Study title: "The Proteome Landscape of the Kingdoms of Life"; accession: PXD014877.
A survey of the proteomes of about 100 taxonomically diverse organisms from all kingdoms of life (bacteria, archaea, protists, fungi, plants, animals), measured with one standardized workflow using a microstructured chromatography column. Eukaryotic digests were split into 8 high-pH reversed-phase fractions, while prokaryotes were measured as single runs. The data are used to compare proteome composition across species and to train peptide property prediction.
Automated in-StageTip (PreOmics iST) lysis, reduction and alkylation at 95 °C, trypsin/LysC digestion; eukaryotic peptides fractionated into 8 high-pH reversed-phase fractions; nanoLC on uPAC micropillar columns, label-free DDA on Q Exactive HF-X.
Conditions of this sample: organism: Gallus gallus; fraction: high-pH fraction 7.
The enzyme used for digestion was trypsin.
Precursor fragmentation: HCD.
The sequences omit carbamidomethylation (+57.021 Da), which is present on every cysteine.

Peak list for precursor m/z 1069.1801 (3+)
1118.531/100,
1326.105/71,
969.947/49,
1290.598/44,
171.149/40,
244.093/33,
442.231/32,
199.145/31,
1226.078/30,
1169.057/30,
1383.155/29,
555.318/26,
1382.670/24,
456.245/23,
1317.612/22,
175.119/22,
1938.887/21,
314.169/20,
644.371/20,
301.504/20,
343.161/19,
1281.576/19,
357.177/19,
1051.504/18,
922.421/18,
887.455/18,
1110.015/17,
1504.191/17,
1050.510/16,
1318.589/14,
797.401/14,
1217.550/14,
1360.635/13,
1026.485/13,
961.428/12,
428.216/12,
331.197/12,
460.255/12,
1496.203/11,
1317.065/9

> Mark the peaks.
175.12 [y1], 460.26 [y4], 644.37 [y6], 887.46 [y8], 1360.64 [y12], 1938.89 [y17], 969.95 [y17^2], 1026.49 [y18^2], 1118.53 [y20^2], 1169.06 [y21^2], 1226.08 [y22^2], 1290.60 [y23^2], 1326.11 [y24^2], 1382.67 [y25^2], 1504.19 [y27^2], 199.15 [b2], 314.17 [b3], 442.23 [b4], 555.32 [b5], 1281.58 [b23^2], 961.43 [y17-17^2], 1110.02 [y20-17^2], 1217.55 [y22-17^2], 1317.61 [y24-17^2], 1050.51 [b10-17], 171.15 [a2], 244.09 [internal DQ], 343.16 [internal VDQ], 357.18 [internal DQL], 428.22 [internal DQLA], 456.25 [internal VDQL]

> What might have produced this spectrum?
VVDQLAENTPSLPNHTETEQDQDLAGLDR (0.99)

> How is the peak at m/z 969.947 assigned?
Ion y17^2 is the peak at m/z 969.947: the last 17 residues (PNHTETEQDQDLAGLDR), charge 2+.

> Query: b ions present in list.
b2, b3, b4, b5 and b23.

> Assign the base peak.
m/z 1118.531 is due to y20^2, that is, the last 20 residues (PSLPNHTETEQDQDLAGLDR), charge 2+.